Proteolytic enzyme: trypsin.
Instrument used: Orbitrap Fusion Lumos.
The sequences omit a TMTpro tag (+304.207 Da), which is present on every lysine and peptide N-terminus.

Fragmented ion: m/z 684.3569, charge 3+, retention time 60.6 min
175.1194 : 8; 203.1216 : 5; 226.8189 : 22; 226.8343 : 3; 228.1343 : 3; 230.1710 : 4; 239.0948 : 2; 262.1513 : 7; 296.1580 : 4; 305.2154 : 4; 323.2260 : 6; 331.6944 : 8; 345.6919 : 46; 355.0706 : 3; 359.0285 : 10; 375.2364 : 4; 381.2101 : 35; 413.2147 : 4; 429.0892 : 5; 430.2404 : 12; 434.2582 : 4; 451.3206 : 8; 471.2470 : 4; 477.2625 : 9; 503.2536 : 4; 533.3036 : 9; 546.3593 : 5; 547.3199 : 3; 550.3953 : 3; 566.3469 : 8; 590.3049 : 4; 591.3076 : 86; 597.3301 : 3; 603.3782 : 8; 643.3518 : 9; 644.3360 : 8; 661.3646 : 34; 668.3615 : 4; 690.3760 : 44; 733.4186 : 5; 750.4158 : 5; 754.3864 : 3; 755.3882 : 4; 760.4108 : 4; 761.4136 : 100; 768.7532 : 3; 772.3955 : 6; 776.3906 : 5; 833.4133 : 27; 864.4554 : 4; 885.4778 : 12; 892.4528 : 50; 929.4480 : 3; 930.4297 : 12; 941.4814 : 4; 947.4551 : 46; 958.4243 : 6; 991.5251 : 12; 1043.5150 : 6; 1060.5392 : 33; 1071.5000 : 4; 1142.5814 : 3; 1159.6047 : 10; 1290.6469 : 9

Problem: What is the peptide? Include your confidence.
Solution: GDNVAMVINGDQGTISR [confident, 99%]

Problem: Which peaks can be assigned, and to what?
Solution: y1 at 175.12 | y2 at 262.15 | y3 at 375.24 | y5 at 533.30 | y6 at 661.36 | y7 at 776.39 | y8 at 833.41 | y9 at 947.46 | y10 at 1060.54 | y11 at 1159.60 | y12 at 1290.65 | b2 at 477.26 | b3 at 591.31 | b4 at 690.38 | b5 at 761.41 | b6 at 892.45 | b7 at 991.53 | y6-H2O at 643.35 | y6-NH3 at 644.34 | y9-H2O at 929.45 | y9-NH3 at 930.43 | y10-NH3 at 1043.52 | y11-NH3 at 1142.58 | a5 at 733.42 | a6 at 864.46 | int(IN) at 228.13 | cleaved tag at 305.22